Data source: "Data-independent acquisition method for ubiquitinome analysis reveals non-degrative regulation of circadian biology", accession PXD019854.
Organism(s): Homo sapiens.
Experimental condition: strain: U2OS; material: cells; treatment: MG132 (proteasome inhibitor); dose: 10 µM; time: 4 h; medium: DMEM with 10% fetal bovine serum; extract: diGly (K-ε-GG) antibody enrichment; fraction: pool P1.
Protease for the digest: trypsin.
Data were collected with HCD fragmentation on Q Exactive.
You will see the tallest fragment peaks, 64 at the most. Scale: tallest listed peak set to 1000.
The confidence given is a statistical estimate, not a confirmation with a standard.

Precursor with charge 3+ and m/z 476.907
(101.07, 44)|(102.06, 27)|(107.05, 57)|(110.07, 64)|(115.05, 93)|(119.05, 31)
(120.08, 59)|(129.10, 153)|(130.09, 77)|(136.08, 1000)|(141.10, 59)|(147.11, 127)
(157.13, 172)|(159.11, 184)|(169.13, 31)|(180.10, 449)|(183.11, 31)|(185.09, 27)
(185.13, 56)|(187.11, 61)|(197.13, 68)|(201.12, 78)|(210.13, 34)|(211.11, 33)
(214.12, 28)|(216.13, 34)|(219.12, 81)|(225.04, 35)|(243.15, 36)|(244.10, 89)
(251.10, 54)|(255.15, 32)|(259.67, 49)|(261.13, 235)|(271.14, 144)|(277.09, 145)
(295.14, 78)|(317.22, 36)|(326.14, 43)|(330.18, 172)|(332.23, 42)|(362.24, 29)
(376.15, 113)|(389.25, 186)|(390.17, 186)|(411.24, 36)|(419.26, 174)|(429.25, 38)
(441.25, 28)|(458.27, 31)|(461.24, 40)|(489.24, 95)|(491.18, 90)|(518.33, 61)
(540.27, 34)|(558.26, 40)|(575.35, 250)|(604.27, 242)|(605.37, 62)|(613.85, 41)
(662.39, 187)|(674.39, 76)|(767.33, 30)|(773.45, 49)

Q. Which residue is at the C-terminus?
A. Lysine, symbol K.

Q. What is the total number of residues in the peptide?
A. Residue count: 11.

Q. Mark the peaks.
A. 136.08 immonium Y, 575.35 y4, 604.27 b5, 261.13 b2, 662.39 y5, 389.25 y2, 390.17 b3, 159.11 internal SV-CO, 330.18 internal SK[+114.0429], 129.10 y1-H2O, 277.09 internal M[+15.9949]E, 147.11 y1, 376.15 internal M[+15.9949]EV, 489.24 b4, 491.18 internal M[+15.9949]EVD, 130.09 y1-NH3, 197.13 b2-CH4SO, 187.11 internal SV, 251.10 internal YS, 461.24 a4, 429.25 internal VSK[+114.0429], 411.24 internal VSK[+114.0429]-H2O, 540.27 b5-CH4SO, 458.27 y3-H2O, 767.33 b6, 102.06 immonium E

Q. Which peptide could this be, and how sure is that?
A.
1. IM[+15.9949]EVDYSVSK[+114.0429]K (confidence 99%)

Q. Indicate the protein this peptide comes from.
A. Insulin-like growth factor 2 mRNA-binding protein 2 (IGF2BP2, Q9Y6M1), residues 68 to 78.